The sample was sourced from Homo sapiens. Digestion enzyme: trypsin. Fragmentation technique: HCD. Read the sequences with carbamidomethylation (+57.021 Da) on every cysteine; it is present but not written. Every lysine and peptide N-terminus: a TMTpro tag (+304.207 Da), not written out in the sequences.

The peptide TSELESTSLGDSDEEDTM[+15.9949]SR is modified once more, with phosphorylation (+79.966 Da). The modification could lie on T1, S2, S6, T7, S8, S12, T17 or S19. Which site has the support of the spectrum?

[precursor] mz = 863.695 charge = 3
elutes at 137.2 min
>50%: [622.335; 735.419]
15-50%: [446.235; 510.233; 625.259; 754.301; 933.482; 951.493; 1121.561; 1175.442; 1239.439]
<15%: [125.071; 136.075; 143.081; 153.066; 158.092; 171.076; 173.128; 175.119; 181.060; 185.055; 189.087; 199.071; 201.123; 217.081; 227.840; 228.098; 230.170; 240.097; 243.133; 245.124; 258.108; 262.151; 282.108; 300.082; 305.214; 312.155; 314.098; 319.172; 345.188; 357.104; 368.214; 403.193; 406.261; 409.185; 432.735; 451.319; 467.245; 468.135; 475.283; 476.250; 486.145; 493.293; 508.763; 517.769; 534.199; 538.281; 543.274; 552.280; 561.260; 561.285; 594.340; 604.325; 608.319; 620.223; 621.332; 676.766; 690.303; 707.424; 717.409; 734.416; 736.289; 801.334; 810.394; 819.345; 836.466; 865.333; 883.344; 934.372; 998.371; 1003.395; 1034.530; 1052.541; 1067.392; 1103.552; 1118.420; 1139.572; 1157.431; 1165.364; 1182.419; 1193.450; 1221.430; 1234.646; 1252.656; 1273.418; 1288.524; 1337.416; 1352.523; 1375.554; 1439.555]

The modification is on S12: TSELESTSLGDS[+79.9663]DEEDTM[+15.9949]SR. Supporting ion data: b(8) at 1139.572, y(9) at 1165.364 and y(11) at 1337.416. Fit: S12, not S8. Checked against b(7) at 1052.541, b(8) at 1139.572 and y(11) at 1337.416: S12 fits, no fit for T7. Placement on S12 fits y(4) at 510.233, y(5) at 625.259 and y(6) at 754.301; placement on T17 does not.

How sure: 0.99
Annotation:
175.119 → y(1)
262.151 → y(2)
409.185 → y(3)
510.233 → y(4)
625.259 → y(5)
754.301 → y(6)
883.344 → y(7)
998.371 → y(8)
1165.364 → y(9)
1337.416 → y(11)
406.261 → b(1)
493.293 → b(2)
622.335 → b(3)
735.419 → b(4)
951.493 → b(6)
1052.541 → b(7)
1139.572 → b(8)
1252.656 → b(9)
158.092 → y(1)-NH3
245.124 → y(2)-NH3
345.188 → y(3)-CH4SO
446.235 → y(4)-CH4SO
561.260 → y(5)-CH4SO
690.303 → y(6)-CH4SO
736.289 → y(6)-H2O
819.345 → y(7)-CH4SO
865.333 → y(7)-H2O
934.372 → y(8)-CH4SO
1067.392 → y(9)-H3PO4
534.199 → y(9)-H3PO4^2+
1182.419 → y(10)-H3PO4
1239.439 → y(11)-H3PO4
1273.418 → y(11)-CH4SO
620.223 → y(11)-H3PO4^2+
1352.523 → y(12)-H3PO4
676.766 → y(12)-H3PO4^2+
1439.555 → y(13)-H3PO4
475.283 → b(2)-H2O
604.325 → b(3)-H2O
717.409 → b(4)-H2O
933.482 → b(6)-H2O
1034.530 → b(7)-H2O
1121.561 → b(8)-H2O
1234.646 → b(9)-H2O
594.340 → a(3)
707.424 → a(4)
171.076 → internal ST-H2O
173.128 → internal SL-CO
189.087 → internal ST
199.071 → internal SE-H2O
201.123 → internal SL
217.081 → internal SE
243.133 → internal EL
305.214 → tag ion